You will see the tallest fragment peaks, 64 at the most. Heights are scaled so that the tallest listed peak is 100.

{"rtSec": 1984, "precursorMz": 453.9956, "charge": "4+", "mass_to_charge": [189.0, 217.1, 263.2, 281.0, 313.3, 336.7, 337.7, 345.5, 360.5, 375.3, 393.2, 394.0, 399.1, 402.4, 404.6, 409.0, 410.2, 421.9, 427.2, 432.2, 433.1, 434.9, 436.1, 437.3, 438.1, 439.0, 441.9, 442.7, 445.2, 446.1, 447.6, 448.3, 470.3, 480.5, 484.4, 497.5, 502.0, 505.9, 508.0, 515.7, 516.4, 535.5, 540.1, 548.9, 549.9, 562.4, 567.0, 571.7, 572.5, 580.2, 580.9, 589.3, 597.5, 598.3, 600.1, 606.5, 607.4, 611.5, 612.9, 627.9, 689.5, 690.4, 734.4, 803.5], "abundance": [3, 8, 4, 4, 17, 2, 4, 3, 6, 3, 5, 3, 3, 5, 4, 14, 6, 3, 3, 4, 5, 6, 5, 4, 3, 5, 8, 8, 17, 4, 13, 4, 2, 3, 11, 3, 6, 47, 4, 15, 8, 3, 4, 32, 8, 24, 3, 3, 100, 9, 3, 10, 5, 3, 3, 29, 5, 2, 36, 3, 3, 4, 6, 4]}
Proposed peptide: YKPTVTIVNAENAAHGK
Probability correct: 90%
Also possible: none
Chemical formula: C80H129N23O25
Precursor error: +0.2 ppm
Matched intensity: 29%
Bond coverage: 4 of 16
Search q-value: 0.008
Protein match: Uncharacterized protein (NWMN_1197, A0A0H3K7U2)
Measured neutral mass: 1811.953 Da
Labelled peaks: y10++ 505.9; y11++ 562.4; y12++ 612.9; y12+++ 409.0; y13+++ 441.9; b5 589.3; b6 690.4; b7 803.5; y6-NH3 580.2; y9-H2O++ or y9-NH3++ 447.6

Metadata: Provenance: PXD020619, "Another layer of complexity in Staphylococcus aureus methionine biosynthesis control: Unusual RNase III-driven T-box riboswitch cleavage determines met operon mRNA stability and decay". The sample derives from Staphylococcus aureus subsp. aureus str. Newman. Recorded for this sample: strain: Newman; material: cells; medium: chemically defined medium without methionine; treatment: methionine addition after methionine deprivation; dose: 10 mM methionine; time: 60 min after methionine addition; method: Orbitrap Elite, label-free. Enzymatic digestion was performed using trypsin. Method used for fragmentation: CID. The fragment scans are low resolution (about ±0.5 m/z).